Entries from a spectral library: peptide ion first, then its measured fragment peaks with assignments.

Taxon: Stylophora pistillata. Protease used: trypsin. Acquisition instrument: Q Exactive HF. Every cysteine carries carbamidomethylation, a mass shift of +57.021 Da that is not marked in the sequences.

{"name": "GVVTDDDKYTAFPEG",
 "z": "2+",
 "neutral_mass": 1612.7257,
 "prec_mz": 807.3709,
 "peaks": [[120.081,12,"immonium F"],[129.102,9,"a_2"],[136.075,2,"immonium Y"],[157.097,10,"b_2"],[187.071,8,"y_2-H2O"],[187.143,1],[199.107,16,"int. PE-CO"],[201.123,2,"int. VT"],[205.081,8,"y_2"],[211.143,5],[217.081,2,"int. TD"],[217.132,1,"int. FP-CO"],[227.102,35,"int. PE"],[245.076,4],[245.128,2,"int. FP"],[256.164,8,"b_3"],[284.123,5,"y_3-H2O"],[302.133,100,"y_3"],[303.334,5],[357.211,2,"b_4"],[447.133,2,"int. TDDD"],[449.201,7,"y_4"],[611.315,3],[702.290,2,"b_7"],[726.341,1],[841.369,2],[910.374,4],[938.385,2],[956.397,3],[975.443,1,"b_9-H2O"],[993.446,3,"b_9"],[1039.433,2],[1057.437,8],[1076.488,3,"b_10-H2O"],[1147.515,2,"b_11-H2O"],[1156.506,3],[1165.530,5,"b_11"],[1257.532,1,"y_11"],[1294.588,5,"b_12-H2O"],[1312.605,10,"b_12"]]}
How sure: 99%

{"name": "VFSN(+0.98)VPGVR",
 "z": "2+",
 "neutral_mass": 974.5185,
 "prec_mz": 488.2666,
 "peaks": [[120.081,72,"immonium F"],[129.103,5],[136.076,2],[173.129,9],[175.119,13,"y_1"],[201.123,2],[207.112,3,"int. FS-CO"],[219.149,83,"a_2"],[221.128,8],[235.108,4,"int. FS"],[247.144,24,"b_2"],[249.124,2],[254.150,3,"int. VPG"],[331.208,3,"y_3"],[332.123,3,"int. FSN(+0.98)-H2O"],[350.134,6,"int. FSN(+0.98)"],[411.235,16,"y_4-NH3"],[421.206,3,"a_4"],[421.255,10],[428.262,59,"y_4"],[429.728,4,"y_8-H2O²⁺"],[431.192,3,"b_4-H2O"],[432.256,3],[449.201,4,"b_4"],[509.319,2],[527.330,62,"y_5"],[565.311,2],[568.324,3],[641.372,3],[642.356,13,"y_6"],[669.368,2],[711.377,3,"y_7-H2O"],[728.404,14],[729.389,100,"y_7"],[739.373,6],[773.451,2],[774.454,9],[858.450,4,"y_8-H2O"],[875.474,2],[876.458,23,"y_8"]]}
How sure: 99%